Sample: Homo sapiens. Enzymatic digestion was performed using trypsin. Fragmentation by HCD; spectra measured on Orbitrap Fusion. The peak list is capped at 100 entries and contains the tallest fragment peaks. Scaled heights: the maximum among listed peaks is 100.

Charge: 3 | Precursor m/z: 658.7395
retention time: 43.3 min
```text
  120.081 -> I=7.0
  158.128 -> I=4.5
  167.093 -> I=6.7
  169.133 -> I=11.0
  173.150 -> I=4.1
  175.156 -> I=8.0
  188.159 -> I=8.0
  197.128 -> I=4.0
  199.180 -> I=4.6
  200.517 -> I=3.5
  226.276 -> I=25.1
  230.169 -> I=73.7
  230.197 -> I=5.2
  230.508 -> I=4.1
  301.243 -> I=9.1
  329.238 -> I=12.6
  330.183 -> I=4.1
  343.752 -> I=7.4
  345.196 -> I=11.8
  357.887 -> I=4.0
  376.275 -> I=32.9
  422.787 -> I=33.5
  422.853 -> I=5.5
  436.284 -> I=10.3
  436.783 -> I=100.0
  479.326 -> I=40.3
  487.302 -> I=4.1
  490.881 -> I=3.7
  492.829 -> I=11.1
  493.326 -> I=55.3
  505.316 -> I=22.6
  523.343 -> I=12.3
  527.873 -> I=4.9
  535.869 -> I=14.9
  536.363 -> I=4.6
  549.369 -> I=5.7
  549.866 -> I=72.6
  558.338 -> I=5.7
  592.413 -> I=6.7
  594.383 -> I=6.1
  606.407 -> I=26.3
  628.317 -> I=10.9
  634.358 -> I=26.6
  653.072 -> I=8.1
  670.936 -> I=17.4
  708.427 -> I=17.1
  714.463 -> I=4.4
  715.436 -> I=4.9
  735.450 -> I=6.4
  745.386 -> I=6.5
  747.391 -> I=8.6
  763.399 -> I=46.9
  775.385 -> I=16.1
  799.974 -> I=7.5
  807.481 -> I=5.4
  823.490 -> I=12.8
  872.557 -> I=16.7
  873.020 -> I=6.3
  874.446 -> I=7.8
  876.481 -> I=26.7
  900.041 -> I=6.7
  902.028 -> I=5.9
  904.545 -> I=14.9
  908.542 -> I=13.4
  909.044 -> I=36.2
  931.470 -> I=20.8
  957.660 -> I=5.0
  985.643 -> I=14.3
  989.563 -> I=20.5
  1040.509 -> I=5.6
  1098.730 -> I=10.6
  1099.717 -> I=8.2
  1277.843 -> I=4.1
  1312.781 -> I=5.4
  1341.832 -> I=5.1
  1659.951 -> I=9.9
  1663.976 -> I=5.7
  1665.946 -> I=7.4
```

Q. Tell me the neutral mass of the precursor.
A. Multiplying (m/z − 1.00728) by 3 gives a neutral mass of 1973.197 Da.

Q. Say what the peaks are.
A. 230.17 cleaved tag; 301.24 a(1)+; 329.24 b(1)+; 343.75 b(2)++; 376.28 y(1)+; 436.78 b(4)++; 487.30 y(2)-H2O+; 493.33 b(5)++; 505.32 y(2)+; 549.87 b(6)++; 606.41 b(7)++; 634.36 y(3)+; 653.07 precursor-NH3+++; 670.94 b(8)++; 735.45 b(9)++; 745.39 y(4)-H2O+; 763.40 y(4)+; 799.97 b(10)++; 823.49 y(10)++; 872.56 b(4)+; 876.48 y(5)+; 985.64 b(5)+; 989.56 y(6)+; 1098.73 b(6)+

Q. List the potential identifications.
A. (tmt)-VK(tmt)GEILLEEEK(tmt) (confident, 99%)